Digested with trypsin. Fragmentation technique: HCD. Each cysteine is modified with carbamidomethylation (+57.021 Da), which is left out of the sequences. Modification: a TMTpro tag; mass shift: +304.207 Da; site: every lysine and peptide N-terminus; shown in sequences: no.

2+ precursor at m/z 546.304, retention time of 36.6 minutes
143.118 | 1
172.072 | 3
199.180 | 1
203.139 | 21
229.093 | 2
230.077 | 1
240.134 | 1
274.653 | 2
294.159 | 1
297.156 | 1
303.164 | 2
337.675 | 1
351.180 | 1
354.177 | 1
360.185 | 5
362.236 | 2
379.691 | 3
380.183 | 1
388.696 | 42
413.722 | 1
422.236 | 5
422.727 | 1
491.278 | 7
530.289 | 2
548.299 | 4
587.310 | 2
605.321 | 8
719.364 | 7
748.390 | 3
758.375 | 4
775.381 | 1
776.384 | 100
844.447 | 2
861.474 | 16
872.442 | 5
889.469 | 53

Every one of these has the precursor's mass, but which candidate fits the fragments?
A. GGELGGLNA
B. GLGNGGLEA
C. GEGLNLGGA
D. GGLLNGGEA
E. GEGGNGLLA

E

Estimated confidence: 99%
Fragment assignments: 776.384 b6 | 889.469 b7 | 203.139 y2 | 861.474 a7 | 605.321 b4 | 719.364 b5 | 491.278 b2 | 872.442 b7-17 | 548.299 b3 | 758.375 b6-18 | 172.072 internal-GN | 748.390 a6 | 530.289 b3-18 | 587.310 b4-18 | 229.093 internal-GGN | 362.236 b1